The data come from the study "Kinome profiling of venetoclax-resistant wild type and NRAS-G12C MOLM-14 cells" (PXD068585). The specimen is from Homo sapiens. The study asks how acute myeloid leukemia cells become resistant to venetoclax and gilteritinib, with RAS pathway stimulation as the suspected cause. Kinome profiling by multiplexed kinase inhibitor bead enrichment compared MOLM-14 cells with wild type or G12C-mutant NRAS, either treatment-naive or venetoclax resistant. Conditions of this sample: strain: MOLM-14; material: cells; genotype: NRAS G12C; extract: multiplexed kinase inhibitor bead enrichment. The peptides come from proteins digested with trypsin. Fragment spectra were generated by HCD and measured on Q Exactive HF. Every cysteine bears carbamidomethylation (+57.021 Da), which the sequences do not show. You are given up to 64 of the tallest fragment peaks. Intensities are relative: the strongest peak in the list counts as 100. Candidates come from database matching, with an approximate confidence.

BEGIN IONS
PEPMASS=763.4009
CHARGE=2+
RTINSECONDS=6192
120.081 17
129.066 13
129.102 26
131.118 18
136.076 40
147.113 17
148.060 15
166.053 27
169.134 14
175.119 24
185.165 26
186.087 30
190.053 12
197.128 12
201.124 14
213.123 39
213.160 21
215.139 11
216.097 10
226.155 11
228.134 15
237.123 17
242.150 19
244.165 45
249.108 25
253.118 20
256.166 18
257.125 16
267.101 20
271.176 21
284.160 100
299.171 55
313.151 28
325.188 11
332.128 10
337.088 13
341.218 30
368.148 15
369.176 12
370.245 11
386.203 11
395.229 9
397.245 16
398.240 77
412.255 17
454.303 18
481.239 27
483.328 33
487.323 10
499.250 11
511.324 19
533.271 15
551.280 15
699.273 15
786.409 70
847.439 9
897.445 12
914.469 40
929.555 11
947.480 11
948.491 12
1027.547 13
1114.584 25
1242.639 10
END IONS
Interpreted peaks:
  175.12 y1
  213.12 b2
  256.17 a3
  257.13 int GAQ
  284.16 b3
  299.17 int ANL
  386.20 y3-NH3
  481.24 b5-H2O
  499.25 b5
  786.41 y7
  897.45 y8-NH3
  914.47 y8
  1027.55 y9
  1114.58 y10
  1242.64 y11
Best match: (ac)-LGAQSIQPTANLDR
Confidence: highly likely
Elemental formula: C64H108N20O23
Share of listed intensity explained: 33%
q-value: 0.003
Precursor neutral mass: 1524.787 Da
Order taken from the database: L1-G2, P8-D13